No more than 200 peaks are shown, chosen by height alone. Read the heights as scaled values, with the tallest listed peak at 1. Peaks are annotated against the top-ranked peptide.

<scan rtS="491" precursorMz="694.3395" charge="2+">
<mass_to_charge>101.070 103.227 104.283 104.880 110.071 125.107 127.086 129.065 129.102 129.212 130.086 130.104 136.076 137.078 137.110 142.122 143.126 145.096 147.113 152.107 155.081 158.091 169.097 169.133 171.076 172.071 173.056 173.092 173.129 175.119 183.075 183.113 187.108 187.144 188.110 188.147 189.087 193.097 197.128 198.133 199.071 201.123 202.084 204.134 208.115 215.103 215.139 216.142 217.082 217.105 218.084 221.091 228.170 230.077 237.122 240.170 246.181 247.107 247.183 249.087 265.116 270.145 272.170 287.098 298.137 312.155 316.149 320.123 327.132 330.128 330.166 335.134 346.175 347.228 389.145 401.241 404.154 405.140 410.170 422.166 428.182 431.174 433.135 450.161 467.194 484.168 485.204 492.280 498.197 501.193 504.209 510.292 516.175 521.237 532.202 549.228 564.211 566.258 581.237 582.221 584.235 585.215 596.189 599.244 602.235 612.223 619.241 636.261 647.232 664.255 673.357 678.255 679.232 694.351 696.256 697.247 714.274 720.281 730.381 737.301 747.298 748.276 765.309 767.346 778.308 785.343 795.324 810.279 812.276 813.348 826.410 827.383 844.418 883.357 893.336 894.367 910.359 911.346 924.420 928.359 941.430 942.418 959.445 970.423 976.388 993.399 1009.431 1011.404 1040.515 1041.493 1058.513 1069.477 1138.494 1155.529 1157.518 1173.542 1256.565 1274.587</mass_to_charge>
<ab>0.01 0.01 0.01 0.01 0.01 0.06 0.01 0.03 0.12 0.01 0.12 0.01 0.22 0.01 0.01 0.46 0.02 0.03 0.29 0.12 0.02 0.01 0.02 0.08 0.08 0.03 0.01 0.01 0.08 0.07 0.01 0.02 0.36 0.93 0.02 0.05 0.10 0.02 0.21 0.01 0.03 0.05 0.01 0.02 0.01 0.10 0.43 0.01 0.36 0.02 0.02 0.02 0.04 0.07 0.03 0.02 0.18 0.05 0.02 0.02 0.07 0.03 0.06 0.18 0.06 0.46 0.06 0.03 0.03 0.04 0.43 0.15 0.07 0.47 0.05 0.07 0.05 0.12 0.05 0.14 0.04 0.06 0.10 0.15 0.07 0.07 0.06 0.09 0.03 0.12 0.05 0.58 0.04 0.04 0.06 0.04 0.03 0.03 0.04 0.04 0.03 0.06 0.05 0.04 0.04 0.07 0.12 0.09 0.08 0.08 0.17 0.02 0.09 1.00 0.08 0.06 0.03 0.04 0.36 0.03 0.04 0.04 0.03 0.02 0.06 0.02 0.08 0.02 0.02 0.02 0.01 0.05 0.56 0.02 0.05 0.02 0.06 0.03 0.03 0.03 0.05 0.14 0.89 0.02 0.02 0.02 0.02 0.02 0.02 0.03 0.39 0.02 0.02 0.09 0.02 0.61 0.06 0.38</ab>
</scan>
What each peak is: 147.113: y1 +K, 246.181: y2 +V, 347.228: y3 +T, 510.292: y4 +Y, 673.357: y5 +Y, 730.381: y6 +G, 844.418: y7 +N, 959.445: y8 +D, 1058.513: y9 +V, 1173.542: y10 +D, 1274.587: y11 +T, 215.139: b2 +IT, 330.166: b3 +D, 129.102: y1-H2O, 130.086: y1-NH3, 228.170: y2-H2O, 492.280: y4-H2O, 826.410: y7-H2O, 941.430: y8-H2O, 942.418: y8-NH3, 1041.493: y9-NH3, 1155.529: y10-H2O, 197.128: b2-H2O, 312.155: b3-H2O, 187.144: a2, 172.071: int(NG), 173.129: int(TV-CO), 183.113: int(TV-H2O), 187.108: int(DV-CO), 189.087: int(TD-CO), 193.097: int(GY-CO), 199.071: int(TD-H2O), 201.123: int(TV), 202.084: int(DN-CO), 215.103: int(DV), 217.082: int(TD), 221.091: int(GY), 230.077: int(DN), 237.122: int(YT-CO), 247.107: int(YT-H2O), 265.116: int(YT), 287.098: int(DNG), 298.137: int(TDV-H2O), 316.149: int(TDV), 327.132: int(YY), 330.128: int(DVD), 335.134: int(NGY), 410.170: int(YYT-H2O), 428.182: int(YYT), 431.174: int(TDVD), 450.161: int(DNGY), 485.204: int(GYYT), 498.197: int(NGYY), 136.076: imm Y, 130.104: y1-H2O isotope, 137.078: imm Y isotope, 188.110: int(DV-CO) isotope, 188.147: a2 isotope, 198.133: b2-H2O isotope, 216.142: b2 isotope, 218.084: int(TD) isotope, 247.183: y2 isotope
Candidates:
- ITDVDNGYYTVK (secure, 99%)
Theoretical neutral mass: 1386.6667 Da | Error: -1.6 ppm | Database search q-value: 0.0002 | Precursor neutral mass: 1386.664 Da

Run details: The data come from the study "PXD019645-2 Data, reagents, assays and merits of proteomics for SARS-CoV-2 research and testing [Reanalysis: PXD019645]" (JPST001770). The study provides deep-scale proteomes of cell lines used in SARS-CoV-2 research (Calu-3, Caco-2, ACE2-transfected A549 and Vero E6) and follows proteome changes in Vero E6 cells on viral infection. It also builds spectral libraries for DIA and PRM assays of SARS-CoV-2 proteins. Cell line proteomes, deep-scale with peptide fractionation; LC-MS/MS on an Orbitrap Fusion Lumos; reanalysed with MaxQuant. Enzymatic digestion was performed using trypsin. Acquired on Orbitrap Fusion Lumos.